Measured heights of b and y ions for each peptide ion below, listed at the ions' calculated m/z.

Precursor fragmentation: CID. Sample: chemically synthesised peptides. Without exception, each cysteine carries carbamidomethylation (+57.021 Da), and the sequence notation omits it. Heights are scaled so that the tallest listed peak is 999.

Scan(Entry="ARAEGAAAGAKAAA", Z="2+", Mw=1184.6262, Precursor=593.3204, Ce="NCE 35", mz_values=[228.146, 299.183, 314.164, 378.193, 413.712, 428.225, 431.261, 477.759, 485.247, 513.278, 548.797, 556.284, 557.802, 559.320, 627.321, 630.357, 698.358, 701.394, 755.379, 758.416, 954.512, 958.495, 1025.549], intensity_values=[30, 20, 20, 20, 60, 140, 60, 889, 40, 899, 280, 210, 110, 30, 340, 20, 10, 20, 999, 70, 40, 30, 10], ann=["b2", "b3", "b7 2+", "b9 2+", "b10 2+", "b4", "y5", "b11 2+", "b5", "b12 2+", "b13 2+", "b6", "y13 2+", "y7", "b7", "y8", "b8", "y9", "b9", "y10", "b11", "y12", "b12"])

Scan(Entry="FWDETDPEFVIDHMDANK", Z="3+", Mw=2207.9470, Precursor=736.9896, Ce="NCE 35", mz_values=[334.155, 449.182, 578.225, 679.272, 708.335, 715.319, 765.848, 794.299, 816.354, 830.346, 880.893, 938.407, 939.388, 943.430, 1031.447], intensity_values=[80, 30, 20, 30, 90, 20, 60, 10, 150, 30, 140, 999, 60, 10, 40], ann=["b2", "b3", "b4", "b5", "y12 2+", "y6", "y13 2+", "b6", "b13 2+", "y7", "y15 2+", "y16 2+", "b15 2+", "y8", "y17 2+"])

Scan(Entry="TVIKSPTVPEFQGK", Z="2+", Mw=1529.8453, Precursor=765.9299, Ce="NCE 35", mz_values=[314.207, 332.193, 442.302, 479.261, 501.766, 529.334, 545.282, 600.337, 608.304, 609.330, 626.387, 665.872, 692.877, 705.357, 715.406, 727.435, 804.425, 826.503, 905.473, 1002.525, 1052.599, 1089.557, 1199.667, 1217.652, 1327.726, 1330.737, 1384.747], intensity_values=[80, 10, 90, 70, 20, 310, 20, 40, 50, 280, 60, 320, 20, 719, 20, 20, 40, 300, 30, 999, 60, 929, 40, 110, 50, 50, 20], ann=["b3", "y3", "b4", "y4", "y9 2+", "b5", "y10 2+", "b11 2+", "y5", "y11 2+", "b6", "y12 2+", "b13 2+", "y6", "y13 2+", "b7", "y7", "b8", "y8", "y9", "b10", "y10", "b11", "y11", "b12", "y12", "b13"])

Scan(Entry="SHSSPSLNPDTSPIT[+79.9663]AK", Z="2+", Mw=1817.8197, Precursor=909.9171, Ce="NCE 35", mz_values=[312.130, 399.162, 454.217, 456.707, 496.215, 505.234, 511.731, 512.248, 562.255, 583.247, 605.770, 609.301, 618.797, 654.297, 662.313, 696.331, 710.840, 797.380, 810.374, 836.864, 866.401, 912.407, 1009.460, 1022.454, 1123.503, 1210.533, 1236.587, 1323.619, 1420.670, 1507.704, 1594.736, 1672.721], intensity_values=[90, 170, 40, 10, 10, 30, 350, 60, 30, 60, 10, 360, 20, 10, 50, 410, 90, 569, 999, 180, 90, 90, 839, 549, 360, 300, 90, 220, 509, 160, 280, 50], ann=["b3", "b4", "b9 2+", "y8 2+", "b5", "y9 2+", "b10 2+", "y4", "y10 2+", "b6", "b12 2+", "y5", "y11 2+", "b13 2+", "y12 2+", "y6", "y13 2+", "y7", "b8", "b16 2+", "y16 2+", "y8", "y9", "b10", "y10", "b12", "y11", "y12", "y13", "y14", "y15", "b16"])

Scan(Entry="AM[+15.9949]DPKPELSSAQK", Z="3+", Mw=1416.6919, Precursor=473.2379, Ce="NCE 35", mz_values=[138.089, 219.080, 334.107, 393.179, 430.230, 433.241, 449.721, 494.277, 520.273, 542.803, 600.317, 633.357, 673.835, 859.452], intensity_values=[30, 70, 200, 10, 70, 30, 110, 20, 70, 999, 470, 20, 40, 90], ann=["y2 2+", "b2", "b3", "b7 2+", "y8 2+", "y4", "b8 2+", "y9 2+", "y5", "y10 2+", "y11 2+", "y6", "y12 2+", "y8"])

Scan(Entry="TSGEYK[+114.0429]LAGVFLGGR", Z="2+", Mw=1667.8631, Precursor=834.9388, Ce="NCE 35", mz_values=[246.108, 289.162, 353.206, 375.151, 388.724, 402.246, 445.266, 482.740, 511.251, 538.214, 549.314, 566.335, 634.320, 647.867, 648.383, 690.862, 705.404, 712.388, 719.372, 740.899, 776.441, 780.352, 784.415, 889.525, 893.436, 964.473, 1021.495, 1120.563, 1131.663, 1267.632, 1294.727, 1380.716, 1423.769, 1437.737, 1480.791, 1494.759], intensity_values=[10, 120, 20, 40, 20, 150, 20, 10, 10, 50, 839, 40, 60, 150, 250, 60, 999, 90, 40, 380, 849, 350, 160, 649, 380, 400, 100, 539, 240, 130, 100, 190, 30, 50, 20, 60], ann=["b3", "y3", "y7 2+", "b4", "y8 2+", "y4", "y9 2+", "b8 2+", "b9 2+", "b5", "y5", "y10 2+", "b11 2+", "y11 2+", "y6", "b12 2+", "y7", "y12 2+", "b13 2+", "y13 2+", "y8", "b6", "y14 2+", "y9", "b7", "b8", "b9", "b10", "y10", "b11", "y11", "b12", "y12", "b13", "y13", "b14"])

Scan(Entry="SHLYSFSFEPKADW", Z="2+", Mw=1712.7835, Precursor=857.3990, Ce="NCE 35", mz_values=[320.124, 338.182, 391.161, 501.246, 519.256, 588.278, 598.275, 616.309, 662.322, 688.812, 697.841, 735.346, 745.352, 755.354, 813.883, 822.378, 892.420, 969.446, 979.452, 1098.489, 1126.520, 1195.542, 1213.552, 1323.637, 1376.616, 1394.674, 1489.700, 1509.701], intensity_values=[50, 220, 10, 100, 30, 70, 60, 659, 20, 40, 170, 120, 140, 999, 60, 150, 110, 100, 210, 649, 150, 20, 250, 30, 250, 20, 210, 20], ann=["y2", "b3", "y3", "b4", "y4", "b5", "b10 2+", "y5", "b11 2+", "y11 2+", "b12 2+", "b6", "y6", "b13 2+", "y13 2+", "b7", "y7", "b8", "y8", "b9", "y9", "b10", "y10", "b11", "y11", "b12", "y12", "b13"])

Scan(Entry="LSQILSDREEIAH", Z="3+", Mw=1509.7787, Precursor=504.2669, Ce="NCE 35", mz_values=[156.077, 201.123, 227.114, 329.182, 340.198, 377.696, 435.209, 442.266, 457.259, 469.241, 478.725, 521.780, 535.267, 555.350, 586.301, 591.809, 598.283, 642.382, 655.839, 678.362, 699.355, 754.384], intensity_values=[50, 120, 20, 90, 20, 40, 130, 130, 20, 30, 430, 40, 919, 100, 20, 719, 30, 20, 989, 20, 999, 10], ann=["y1", "b2", "y2", "b3", "y3", "y6 2+", "y7 2+", "b4", "b8 2+", "y4", "y8 2+", "b9 2+", "y9 2+", "b5", "b10 2+", "y10 2+", "y5", "b6", "y11 2+", "b12 2+", "y12 2+", "y6"])